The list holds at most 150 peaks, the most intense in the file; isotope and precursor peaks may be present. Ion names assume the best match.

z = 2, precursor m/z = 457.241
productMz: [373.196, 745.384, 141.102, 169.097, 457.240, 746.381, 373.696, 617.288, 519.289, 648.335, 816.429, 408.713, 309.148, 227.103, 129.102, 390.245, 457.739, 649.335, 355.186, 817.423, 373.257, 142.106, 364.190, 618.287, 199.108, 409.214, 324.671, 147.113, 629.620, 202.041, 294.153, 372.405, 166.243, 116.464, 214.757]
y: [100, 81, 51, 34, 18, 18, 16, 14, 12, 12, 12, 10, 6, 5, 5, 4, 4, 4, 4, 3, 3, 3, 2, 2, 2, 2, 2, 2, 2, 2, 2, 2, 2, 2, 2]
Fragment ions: 147.113: y1 +K | 390.245: y3 +SR | 519.289: y4 +E | 648.335: y5 +E | 324.671: y5^2 | 745.384: y6 +P | 373.196: y6^2 | 816.429: y7 +A | 408.713: y7^2 | 169.097: b2 +PA | 129.102: y1-H2O | 364.190: y6-H2O^2 | 141.102: a2 | 457.240: precursor^2 | 199.108: PE-CO internal | 227.103: PE internal | 142.106: a2 13C | 373.696: y6^2 13C | 409.214: y7^2 13C | 457.739: precursor^2 13C | 649.335: y5 13C | 746.381: y6 13C
What it could be:
1. PAPEESRK	0.99
Formula: C38H64N12O14
Calculated mass: 912.4665 Da
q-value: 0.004
Protein's organism: Ramazzottius varieornatus
Precursor neutral mass: 912.467 Da
Order taken from the database: S6-R7

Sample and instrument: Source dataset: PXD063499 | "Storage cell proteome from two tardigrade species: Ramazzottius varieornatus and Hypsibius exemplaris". The study's record names Ramazzottius varieornatus and Hypsibius exemplaris. The sample: material: storage cells; treatment: starved 48 h. Digestion enzyme: trypsin. Instrument: Orbitrap Exploris 480, HCD.